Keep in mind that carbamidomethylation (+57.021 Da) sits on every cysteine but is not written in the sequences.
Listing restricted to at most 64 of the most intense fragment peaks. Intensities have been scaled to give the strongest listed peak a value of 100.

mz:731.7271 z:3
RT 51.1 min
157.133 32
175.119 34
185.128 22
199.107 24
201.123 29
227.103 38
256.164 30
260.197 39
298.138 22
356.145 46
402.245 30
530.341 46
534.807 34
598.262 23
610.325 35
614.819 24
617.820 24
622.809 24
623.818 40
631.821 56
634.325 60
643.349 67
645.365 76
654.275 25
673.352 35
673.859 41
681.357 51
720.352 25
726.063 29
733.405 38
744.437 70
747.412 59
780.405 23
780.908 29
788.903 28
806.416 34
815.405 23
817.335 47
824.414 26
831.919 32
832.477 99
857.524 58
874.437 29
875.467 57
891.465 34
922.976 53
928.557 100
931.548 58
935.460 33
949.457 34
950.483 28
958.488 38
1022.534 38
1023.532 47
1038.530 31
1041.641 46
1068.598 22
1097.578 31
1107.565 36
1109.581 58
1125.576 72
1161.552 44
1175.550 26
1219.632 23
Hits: unassigned
Measured neutral mass: 2192.159 Da

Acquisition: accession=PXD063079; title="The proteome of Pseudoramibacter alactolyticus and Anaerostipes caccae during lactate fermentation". Organisms in this study: Anaerostipes caccae and Pseudoramibacter alactolyticus. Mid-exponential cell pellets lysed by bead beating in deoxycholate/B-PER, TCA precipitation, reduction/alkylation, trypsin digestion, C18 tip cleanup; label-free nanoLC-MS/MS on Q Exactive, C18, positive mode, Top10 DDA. Peptides were produced with trypsin as the protease. Run on Q Exactive, fragmented with HCD.